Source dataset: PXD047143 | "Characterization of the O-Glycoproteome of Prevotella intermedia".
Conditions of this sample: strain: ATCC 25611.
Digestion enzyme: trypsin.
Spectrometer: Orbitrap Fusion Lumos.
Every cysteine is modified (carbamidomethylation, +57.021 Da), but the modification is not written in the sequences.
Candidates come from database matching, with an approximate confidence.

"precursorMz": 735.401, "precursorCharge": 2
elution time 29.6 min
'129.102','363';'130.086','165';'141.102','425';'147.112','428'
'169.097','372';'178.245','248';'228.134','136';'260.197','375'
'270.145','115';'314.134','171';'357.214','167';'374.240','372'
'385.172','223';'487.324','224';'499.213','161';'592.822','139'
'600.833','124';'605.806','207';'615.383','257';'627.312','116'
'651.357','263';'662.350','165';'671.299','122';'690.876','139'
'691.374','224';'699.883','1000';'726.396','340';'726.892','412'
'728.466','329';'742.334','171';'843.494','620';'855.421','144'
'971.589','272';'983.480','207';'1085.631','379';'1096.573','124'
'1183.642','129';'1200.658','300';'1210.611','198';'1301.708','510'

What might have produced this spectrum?
APTDNKDIQLNLK
Reliability: near certain, 99%

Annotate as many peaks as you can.
699.883 y12^2
843.494 y7
1301.708 y11
147.112 y1
141.102 a2
726.892 parent-17^2
1085.631 y9
260.197 y2
169.097 b2
374.240 y3
129.102 y1-18
726.396 parent-18^2
728.466 y6
1200.658 y10
971.589 y8
651.357 y11^2
615.383 y5
487.324 y4
691.374 y12-17^2
385.172 b4
605.806 b11^2
983.480 b9
1210.611 b11
742.334 b7
314.134 int PTD
357.214 y3-17
130.086 y1-17
662.350 b12^2
499.213 b5
855.421 b8
690.876 y12-18^2
228.134 int LN
1183.642 y10-17
1096.573 b10
600.833 y10^2
671.299 int PTDNKD
627.312 b6
270.145 b3

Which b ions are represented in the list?
b2, b3, b4, b5, b6, b7, b8, b9, b10, b11 and b12.

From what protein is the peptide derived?
UPF0597 protein CLI71_04110 (CLI71_04110, A0A2A6EGP1), residues 170 to 182; the same sequence is also encoded elsewhere (other genes: 10).